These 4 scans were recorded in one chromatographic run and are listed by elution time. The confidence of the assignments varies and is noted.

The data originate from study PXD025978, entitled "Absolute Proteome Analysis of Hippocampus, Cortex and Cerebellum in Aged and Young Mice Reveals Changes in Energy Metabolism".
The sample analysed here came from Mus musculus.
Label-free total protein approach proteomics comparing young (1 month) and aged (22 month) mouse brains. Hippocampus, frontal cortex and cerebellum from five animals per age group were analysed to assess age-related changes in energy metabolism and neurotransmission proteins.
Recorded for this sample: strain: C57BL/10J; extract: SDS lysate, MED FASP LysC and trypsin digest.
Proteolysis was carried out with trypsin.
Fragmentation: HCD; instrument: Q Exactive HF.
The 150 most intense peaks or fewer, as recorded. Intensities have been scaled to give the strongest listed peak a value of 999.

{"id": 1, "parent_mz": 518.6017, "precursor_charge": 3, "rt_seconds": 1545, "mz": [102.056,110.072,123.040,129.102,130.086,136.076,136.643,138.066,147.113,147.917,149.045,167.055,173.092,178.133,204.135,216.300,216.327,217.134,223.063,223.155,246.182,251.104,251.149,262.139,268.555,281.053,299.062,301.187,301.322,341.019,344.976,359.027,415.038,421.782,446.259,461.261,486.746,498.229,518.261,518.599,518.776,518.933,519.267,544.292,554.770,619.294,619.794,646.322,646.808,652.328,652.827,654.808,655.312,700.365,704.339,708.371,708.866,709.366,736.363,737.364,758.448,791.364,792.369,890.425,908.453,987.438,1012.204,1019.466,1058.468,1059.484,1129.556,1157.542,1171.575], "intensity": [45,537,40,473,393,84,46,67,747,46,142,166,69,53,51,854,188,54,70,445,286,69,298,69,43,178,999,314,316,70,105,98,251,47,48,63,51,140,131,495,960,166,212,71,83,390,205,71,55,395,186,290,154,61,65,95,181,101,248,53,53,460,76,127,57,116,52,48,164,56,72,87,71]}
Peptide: HISENREEIEAVK
Chance of being right: 0.99
Lower-ranked matches: none close
Modified residues: none
Chemical formula: C65H108N20O24
Bond coverage: 8 of 12
Source protein: Guanine deaminase (Gda, Q9R111)
Measured neutral mass: 1552.783 Da
Peak annotations:
y1: 147.113
y2: 246.182
y4: 446.259
y9 2+: 544.292
y11 2+: 652.328
y12 2+: 708.866
b2: 251.149
b8 2+: 498.229
b9 2+: 554.770
b10 2+: 619.294
b11 2+: 654.808
b12 2+: 704.339
y1-H2O: 129.102
y1-NH3: 130.086
y12-NH3 2+: 700.365
a2: 223.155
prec 3+: 518.599
Imm-E: 102.056
Imm-H: 110.072
prec 3+ 13C: 518.933
prec 3+ 13C2: 519.267
b10 2+ 13C: 619.794
y11 2+ 13C: 652.827
b11 2+ 13C: 655.312
y12 2+ 13C: 709.366

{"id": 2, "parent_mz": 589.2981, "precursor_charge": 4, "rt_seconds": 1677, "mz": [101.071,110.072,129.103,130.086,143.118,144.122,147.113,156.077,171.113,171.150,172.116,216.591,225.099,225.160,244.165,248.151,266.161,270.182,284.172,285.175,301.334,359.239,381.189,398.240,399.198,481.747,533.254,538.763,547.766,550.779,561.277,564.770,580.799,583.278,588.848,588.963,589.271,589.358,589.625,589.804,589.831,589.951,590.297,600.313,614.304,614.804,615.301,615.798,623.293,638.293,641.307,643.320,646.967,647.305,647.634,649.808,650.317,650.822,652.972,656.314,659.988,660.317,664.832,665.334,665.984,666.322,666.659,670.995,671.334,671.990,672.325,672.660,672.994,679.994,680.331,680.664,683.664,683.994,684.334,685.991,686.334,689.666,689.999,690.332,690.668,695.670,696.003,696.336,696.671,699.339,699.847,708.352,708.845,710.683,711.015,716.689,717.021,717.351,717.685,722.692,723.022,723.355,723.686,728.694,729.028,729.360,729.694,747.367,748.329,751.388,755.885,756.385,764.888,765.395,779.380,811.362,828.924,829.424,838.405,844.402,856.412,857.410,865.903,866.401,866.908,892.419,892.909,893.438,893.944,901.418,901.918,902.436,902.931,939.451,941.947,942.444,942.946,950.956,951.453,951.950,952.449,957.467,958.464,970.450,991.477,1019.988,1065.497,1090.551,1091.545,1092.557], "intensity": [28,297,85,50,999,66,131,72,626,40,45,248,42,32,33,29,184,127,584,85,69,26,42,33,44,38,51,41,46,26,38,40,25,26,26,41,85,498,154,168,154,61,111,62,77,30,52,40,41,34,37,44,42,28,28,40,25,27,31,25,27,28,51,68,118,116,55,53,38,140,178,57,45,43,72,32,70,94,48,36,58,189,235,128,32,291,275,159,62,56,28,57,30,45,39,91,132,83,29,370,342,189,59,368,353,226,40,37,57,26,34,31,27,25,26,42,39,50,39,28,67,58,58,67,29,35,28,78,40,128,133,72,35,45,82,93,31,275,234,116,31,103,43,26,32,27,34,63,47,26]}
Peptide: AVVASSRLGSASSSHTSIQEN(deam)HK
Chance of being right: 0.90
Lower-ranked matches: none close
Modified residues: deamidation on N21
Chemical formula: C96H160N32O37
Bond coverage: 9 of 22
Source protein: Calcium/calmodulin-dependent protein kinase type IV (Camk4, P08414)
Measured neutral mass: 2353.163 Da
Peak annotations:
y1: 147.113
y2: 284.172
y3: 399.198
y7: 856.412
y8: 957.467
y9 2+: 547.766
y19 3+: 671.990
y20 3+: 695.670
y21 3+: 728.694
b2: 171.113
b3: 270.182
y1-H2O: 129.103
y1-NH3: 130.086
y2-H2O: 266.161
y3-H2O: 381.189
y5-H2O: 638.293
y7-H2O: 838.405
y8-H2O: 939.451
y9-H2O 2+: 538.763
a2: 143.118
internal SH: 225.099
Imm-Q: 101.071
Imm-H: 110.072
a2 13C: 144.122
b2 13C: 172.116
y2 13C: 285.175
y19 3+ 13C: 672.325
y19 3+ 13C2: 672.660
y19 3+ 13C3: 672.994
y20 3+ 13C: 696.003
y20 3+ 13C2: 696.336
y20 3+ 13C3: 696.671
y21 3+ 13C: 729.028
y21 3+ 13C2: 729.360
y21 3+ 13C3: 729.694
y7 13C: 857.410
y8 13C: 958.464

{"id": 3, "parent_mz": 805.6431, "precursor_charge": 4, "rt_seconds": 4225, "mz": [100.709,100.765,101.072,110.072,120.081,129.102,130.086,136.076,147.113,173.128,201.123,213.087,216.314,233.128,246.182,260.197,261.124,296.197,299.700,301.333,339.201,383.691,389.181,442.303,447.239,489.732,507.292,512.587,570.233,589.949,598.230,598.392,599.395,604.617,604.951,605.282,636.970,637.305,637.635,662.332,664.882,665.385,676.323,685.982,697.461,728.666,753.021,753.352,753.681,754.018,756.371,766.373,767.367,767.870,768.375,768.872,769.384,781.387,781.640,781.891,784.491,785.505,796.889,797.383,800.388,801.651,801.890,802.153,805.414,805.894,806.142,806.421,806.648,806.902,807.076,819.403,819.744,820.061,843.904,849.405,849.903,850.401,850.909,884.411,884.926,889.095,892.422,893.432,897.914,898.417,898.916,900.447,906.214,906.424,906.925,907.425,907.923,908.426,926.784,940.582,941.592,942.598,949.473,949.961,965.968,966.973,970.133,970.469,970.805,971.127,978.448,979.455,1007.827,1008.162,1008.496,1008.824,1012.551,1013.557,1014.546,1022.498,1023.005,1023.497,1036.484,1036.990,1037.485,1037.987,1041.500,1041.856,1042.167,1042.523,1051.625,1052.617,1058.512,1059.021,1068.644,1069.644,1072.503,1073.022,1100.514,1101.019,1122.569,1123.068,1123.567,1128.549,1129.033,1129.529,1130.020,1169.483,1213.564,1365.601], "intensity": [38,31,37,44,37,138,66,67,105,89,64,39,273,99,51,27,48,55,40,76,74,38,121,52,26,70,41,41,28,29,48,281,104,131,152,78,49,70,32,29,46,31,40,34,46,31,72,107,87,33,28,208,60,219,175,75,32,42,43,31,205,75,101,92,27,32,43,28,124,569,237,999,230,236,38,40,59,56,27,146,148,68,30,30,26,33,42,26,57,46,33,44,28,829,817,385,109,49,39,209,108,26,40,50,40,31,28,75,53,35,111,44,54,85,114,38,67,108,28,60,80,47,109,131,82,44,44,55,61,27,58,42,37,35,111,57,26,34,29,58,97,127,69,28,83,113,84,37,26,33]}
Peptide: unknown
Measured neutral mass: 3218.543 Da

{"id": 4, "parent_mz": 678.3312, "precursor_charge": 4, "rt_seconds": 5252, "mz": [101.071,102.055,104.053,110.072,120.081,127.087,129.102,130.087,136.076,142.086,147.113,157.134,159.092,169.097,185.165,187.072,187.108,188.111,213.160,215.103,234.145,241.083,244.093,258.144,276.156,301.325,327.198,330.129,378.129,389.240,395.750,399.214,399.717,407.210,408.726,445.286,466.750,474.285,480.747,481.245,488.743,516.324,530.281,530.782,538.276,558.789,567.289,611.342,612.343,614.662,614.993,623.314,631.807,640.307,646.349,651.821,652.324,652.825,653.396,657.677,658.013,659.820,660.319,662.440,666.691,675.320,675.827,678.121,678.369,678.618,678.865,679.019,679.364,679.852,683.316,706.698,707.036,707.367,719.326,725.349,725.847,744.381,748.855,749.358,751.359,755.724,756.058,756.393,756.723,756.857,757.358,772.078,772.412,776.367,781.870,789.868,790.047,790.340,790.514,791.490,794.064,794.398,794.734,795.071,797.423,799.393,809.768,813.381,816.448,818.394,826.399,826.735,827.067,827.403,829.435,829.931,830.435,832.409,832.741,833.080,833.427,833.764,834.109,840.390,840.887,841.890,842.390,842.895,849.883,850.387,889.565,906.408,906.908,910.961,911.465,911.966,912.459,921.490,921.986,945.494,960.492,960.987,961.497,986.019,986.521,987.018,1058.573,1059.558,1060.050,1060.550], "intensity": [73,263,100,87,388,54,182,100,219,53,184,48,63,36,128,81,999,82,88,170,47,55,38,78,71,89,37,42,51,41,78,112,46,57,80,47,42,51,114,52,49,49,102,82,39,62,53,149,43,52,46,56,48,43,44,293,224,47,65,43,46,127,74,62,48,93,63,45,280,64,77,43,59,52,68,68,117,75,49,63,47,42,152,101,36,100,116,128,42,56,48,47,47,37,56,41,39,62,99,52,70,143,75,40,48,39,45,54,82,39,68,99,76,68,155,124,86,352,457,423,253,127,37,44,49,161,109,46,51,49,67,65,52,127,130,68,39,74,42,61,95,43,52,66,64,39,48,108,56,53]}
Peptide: DVDDFFEHERTFLLEYHNRVK isolated at M+1
Chance of being right: 0.99
Lower-ranked matches: none close
Modified residues: none
Chemical formula: C123H177N33O37
Bond coverage: 12 of 20
Source protein: Sorting nexin-6 (Snx6, Q6P8X1)
Measured neutral mass: 2709.296 Da (M+1 peak)
Peak annotations:
y1: 147.113
y4: 516.324
y5 2+: 327.198
y6: 816.448
y6 2+: 408.726
y7: 945.494
y8: 1058.573
y14 2+: 921.490
y14 3+: 614.662
y15 2+: 986.019
y15 3+: 657.677
y16 2+: 1059.558
y16 3+: 706.698
y17 3+: 755.724
y18 3+: 794.064
y19 3+: 832.409
b2: 215.103
b3: 330.129
y1-H2O: 129.102
y1-NH3: 130.087
a2: 187.108
internal DDF: 378.129
Imm-E: 102.055
Imm-H: 110.072
Imm-F: 120.081
Imm-Y: 136.076
a2 13C: 188.111
y14 3+ 13C: 614.993
y15 3+ 13C: 658.013
y16 3+ 13C: 707.036
y16 3+ 13C2: 707.367
y17 3+ 13C: 756.058
y17 3+ 13C2: 756.393
y17 3+ 13C3: 756.723
y18 3+ 13C: 794.398
y18 3+ 13C2: 794.734
y18 3+ 13C3: 795.071
y19 3+ 13C: 832.741
y19 3+ 13C2: 833.080
y14 2+ 13C: 921.986
y15 2+ 13C: 986.521
y15 2+ 13C2: 987.018
y16 2+ 13C: 1060.050
y16 2+ 13C2: 1060.550